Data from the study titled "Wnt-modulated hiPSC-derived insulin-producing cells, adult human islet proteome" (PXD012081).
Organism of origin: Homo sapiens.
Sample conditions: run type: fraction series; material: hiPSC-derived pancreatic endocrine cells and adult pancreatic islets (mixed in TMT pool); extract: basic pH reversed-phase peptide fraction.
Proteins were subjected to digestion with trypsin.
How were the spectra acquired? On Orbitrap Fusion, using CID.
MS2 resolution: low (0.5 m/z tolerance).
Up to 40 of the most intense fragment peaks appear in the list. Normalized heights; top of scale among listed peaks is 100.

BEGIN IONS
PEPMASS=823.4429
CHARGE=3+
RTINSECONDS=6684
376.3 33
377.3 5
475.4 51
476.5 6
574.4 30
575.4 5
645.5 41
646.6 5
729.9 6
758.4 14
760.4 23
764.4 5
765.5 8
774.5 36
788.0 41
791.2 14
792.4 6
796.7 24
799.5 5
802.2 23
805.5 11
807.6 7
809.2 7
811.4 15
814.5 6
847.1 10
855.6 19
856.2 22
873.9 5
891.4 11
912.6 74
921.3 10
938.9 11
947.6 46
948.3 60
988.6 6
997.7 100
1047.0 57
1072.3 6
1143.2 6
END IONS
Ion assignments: 997.7 (b17++); 912.6 (b15++); 948.3 (b16++); 1047.0 (b18++); 475.4 (y2); 645.5 (y4); 774.5 (b13++); 376.3 (y1); 574.4 (y3); 760.4 (b6); 856.2 (b14++); 758.4 (y5); 938.9 (b16-H2O++); 847.1 (b14-H2O++); 765.5 (b13-H2O++); 988.6 (b17-H2O++); 476.5 (y2 iso1); 646.6 (y4 iso1); 575.4 (y3 iso1); 377.3 (y1 iso1)
Proposed peptide: (+229.16)-ALGDSSPSQAM(+15.99)QEYIAVVK(+229.16)
Assignment confidence: very strong
Modified residues: a TMT 6/10/11-plex tag on the N-terminus, oxidation on M11 and a TMT 6/10/11-plex tag on K19
Molecular formula: C102[13C]8H180N24[15N]2O35S
Calculated monoisotopic mass: 2467.3034 Da
Share of listed intensity explained: 69%
Bond coverage: 7 of 18
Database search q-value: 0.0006
Residues the ladder does not order: A1-S6, P7-E13